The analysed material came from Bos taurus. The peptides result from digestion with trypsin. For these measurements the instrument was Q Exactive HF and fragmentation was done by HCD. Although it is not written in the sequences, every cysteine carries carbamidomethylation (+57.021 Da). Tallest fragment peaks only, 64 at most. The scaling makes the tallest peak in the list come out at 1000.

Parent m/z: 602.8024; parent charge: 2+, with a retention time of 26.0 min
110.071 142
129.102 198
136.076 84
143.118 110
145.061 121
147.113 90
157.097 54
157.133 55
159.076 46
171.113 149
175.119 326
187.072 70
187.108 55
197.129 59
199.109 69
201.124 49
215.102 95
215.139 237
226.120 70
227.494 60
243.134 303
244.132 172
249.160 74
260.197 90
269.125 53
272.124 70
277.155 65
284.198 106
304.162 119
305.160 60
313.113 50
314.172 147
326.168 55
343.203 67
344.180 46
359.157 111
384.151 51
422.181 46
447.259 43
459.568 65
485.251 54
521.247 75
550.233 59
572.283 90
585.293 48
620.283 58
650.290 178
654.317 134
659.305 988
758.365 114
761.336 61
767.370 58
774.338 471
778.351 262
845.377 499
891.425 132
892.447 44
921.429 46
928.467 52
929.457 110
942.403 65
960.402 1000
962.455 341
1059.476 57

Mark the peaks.
m/z 175.119: y1 +R
m/z 422.181: y3 +CS
m/z 521.247: y4 +V
m/z 650.290: y5 +E
m/z 778.351: y6 +Q
m/z 891.425: y7 +L
m/z 962.455: y8 +A
m/z 243.134: b2 +LE
m/z 314.172: b3 +A
m/z 761.336: y6-17
m/z 215.139: a2

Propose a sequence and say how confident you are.
LEALQEVCSR
Chance of being right: 0.99
Likely interfering peptide: SGVDADSSYFR/2 at m/z 602.27, with b2 145.061, b4 359.157, y3 485.251, y4 572.283, y6 774.338, y7 845.377, y8 960.402, y9 1059.476